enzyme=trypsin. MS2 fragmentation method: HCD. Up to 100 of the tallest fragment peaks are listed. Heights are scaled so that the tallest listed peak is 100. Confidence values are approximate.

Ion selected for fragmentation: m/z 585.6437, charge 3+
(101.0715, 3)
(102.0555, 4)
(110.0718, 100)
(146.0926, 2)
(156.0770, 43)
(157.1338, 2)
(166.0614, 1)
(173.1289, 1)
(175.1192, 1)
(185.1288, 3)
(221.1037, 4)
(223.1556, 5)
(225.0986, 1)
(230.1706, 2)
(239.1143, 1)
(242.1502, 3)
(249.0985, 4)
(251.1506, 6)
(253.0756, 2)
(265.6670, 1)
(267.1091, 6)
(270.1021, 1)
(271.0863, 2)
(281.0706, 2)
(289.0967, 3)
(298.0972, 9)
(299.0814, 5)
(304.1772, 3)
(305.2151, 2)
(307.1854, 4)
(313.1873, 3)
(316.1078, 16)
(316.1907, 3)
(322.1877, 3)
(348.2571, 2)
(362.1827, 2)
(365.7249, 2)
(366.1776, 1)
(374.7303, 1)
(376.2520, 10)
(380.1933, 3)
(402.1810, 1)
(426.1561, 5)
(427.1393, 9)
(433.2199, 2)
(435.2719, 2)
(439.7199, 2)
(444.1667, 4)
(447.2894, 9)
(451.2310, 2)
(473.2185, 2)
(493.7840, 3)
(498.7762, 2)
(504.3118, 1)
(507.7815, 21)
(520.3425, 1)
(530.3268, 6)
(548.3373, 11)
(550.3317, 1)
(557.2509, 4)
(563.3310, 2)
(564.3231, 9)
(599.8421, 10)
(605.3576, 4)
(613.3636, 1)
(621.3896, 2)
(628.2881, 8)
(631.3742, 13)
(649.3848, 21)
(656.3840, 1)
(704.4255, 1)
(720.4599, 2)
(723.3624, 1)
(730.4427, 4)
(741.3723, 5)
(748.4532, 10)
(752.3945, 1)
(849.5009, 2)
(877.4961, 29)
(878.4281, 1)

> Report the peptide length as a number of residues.
The peptide has 13 residues.

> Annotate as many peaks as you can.
y1 (156.0770) | y2 (316.1078) | y3 (444.1667) | y4 (557.2509) | y5 (628.2881) | y6 (741.3723) | y7 (878.4281) | y7 2+ (439.7199) | b1 (376.2520) | b2 (447.2894) | b3 (548.3373) | b4 (649.3848) | b5 (748.4532) | b6 (877.4961) | b7 2+ (507.7815) | b8 2+ (564.3231) | b9 2+ (599.8421) | b10 2+ (656.3840) | y2-H2O (298.0972) | y3-H2O (426.1561) | y3-NH3 (427.1393) | b3-H2O (530.3268) | b4-H2O (631.3742) | b5-H2O (730.4427) | b7-H2O 2+ (498.7762) | a1 (348.2571) | a3 (520.3425) | a4 (621.3896) | a5 (720.4599) | a6 (849.5009) | internal LA-CO (157.1338) | internal LA (185.1288) | internal HL-CO (223.1556) | internal EH-CO (239.1143) | internal IQ (242.1502) | internal EH-H2O (249.0985) | internal HL (251.1506) | internal EH (267.1091) | internal QC(+57.02) (289.0967) | internal AIQ (313.1873) | internal HLA (322.1877) | internal EHL-H2O (362.1827) | internal VEH (366.1776) | internal EHL (380.1933) | internal IQC(+57.02) (402.1810) | internal HLAI (435.2719) | internal EHLA (451.2310) | internal AIQC(+57.02) (473.2185) | imm Q (101.0715) | imm E (102.0555) | imm H (110.0718) | whole tag (305.2151)

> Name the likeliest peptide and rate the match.
1. (+304.21)-AATTVEHLAIQC(+57.02)H (99%)